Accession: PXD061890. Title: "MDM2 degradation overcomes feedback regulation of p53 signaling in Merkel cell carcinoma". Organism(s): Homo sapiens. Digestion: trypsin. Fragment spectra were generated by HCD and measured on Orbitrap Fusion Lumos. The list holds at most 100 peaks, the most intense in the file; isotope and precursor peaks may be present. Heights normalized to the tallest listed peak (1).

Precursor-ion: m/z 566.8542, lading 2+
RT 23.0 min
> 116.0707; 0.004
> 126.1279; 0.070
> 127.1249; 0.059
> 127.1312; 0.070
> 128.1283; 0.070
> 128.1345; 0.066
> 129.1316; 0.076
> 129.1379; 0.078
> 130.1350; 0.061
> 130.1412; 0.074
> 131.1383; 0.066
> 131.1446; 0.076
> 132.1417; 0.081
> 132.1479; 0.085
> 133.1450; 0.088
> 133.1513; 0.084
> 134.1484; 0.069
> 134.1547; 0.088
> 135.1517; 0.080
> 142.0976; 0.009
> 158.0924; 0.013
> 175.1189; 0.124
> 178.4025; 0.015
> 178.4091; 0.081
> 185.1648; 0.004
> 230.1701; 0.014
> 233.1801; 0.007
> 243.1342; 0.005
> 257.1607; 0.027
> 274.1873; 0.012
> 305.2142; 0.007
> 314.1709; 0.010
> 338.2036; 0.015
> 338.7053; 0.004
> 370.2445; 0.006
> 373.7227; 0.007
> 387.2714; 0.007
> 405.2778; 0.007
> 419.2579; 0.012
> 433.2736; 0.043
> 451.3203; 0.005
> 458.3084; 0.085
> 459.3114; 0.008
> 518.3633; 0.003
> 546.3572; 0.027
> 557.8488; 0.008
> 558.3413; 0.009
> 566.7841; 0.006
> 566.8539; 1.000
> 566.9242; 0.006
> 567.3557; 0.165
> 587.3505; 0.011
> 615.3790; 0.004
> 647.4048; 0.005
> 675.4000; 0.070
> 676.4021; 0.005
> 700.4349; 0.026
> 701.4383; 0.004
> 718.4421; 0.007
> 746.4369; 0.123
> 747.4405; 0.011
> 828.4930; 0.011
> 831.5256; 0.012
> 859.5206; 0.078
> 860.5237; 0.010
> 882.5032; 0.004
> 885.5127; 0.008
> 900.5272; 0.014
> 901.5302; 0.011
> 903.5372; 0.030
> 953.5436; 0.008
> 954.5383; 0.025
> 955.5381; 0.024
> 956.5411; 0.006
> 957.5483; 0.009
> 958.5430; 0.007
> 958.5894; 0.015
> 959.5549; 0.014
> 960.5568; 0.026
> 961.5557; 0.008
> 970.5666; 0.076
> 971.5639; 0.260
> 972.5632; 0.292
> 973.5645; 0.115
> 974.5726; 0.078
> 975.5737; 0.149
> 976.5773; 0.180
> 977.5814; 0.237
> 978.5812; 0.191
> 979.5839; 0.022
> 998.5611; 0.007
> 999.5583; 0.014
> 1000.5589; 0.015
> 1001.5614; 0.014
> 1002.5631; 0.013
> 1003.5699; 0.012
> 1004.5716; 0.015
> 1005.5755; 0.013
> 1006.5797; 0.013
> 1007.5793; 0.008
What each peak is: {"566.8539": "precursor^2", "567.3557": "precursor^2+i", "175.1189": "y1", "746.4369": "b4", "133.1450": "reporter ion", "134.1547": "reporter ion", "132.1479": "reporter ion", "458.3084": "y4", "133.1513": "reporter ion", "132.1417": "reporter ion", "135.1517": "reporter ion", "859.5206": "b5", "129.1379": "reporter ion", "129.1316": "reporter ion", "131.1446": "reporter ion", "130.1412": "reporter ion", "675.4000": "b3", "126.1279": "reporter ion", "128.1283": "reporter ion", "127.1312": "reporter ion", "134.1484": "reporter ion", "131.1383": "reporter ion", "128.1345": "reporter ion", "130.1350": "reporter ion", "127.1249": "reporter ion", "433.2736": "b1", "257.1607": "y2-NH3", "546.3572": "b2", "700.4349": "y6", "958.5894": "b6", "158.0924": "y1-NH3", "831.5256": "a5", "274.1873": "y2", "587.3505": "y5", "747.4405": "b4+i", "314.1709": "int LEA", "860.5237": "b5+i", "558.3413": "precursor-NH3^2", "459.3114": "y4+i", "557.8488": "precursor-H2O^2", "305.2142": "whole tag", "405.2778": "a1", "387.2714": "y3", "718.4421": "a4", "370.2445": "y3-NH3", "647.4048": "a3", "676.4021": "b3+i", "701.4383": "y6+i", "518.3633": "a2"}
Match: (+304.21)-QLEAIVR, 99%
Modified residues: a TMTpro tag on the N-terminus | Elemental formula: C44[13C]7H90N12[15N]2O14 | Protein: DNA replication licensing factor MCM5 (MCM5, P33992) | Organism: Homo sapiens | Neutral mass: 1131.694 Da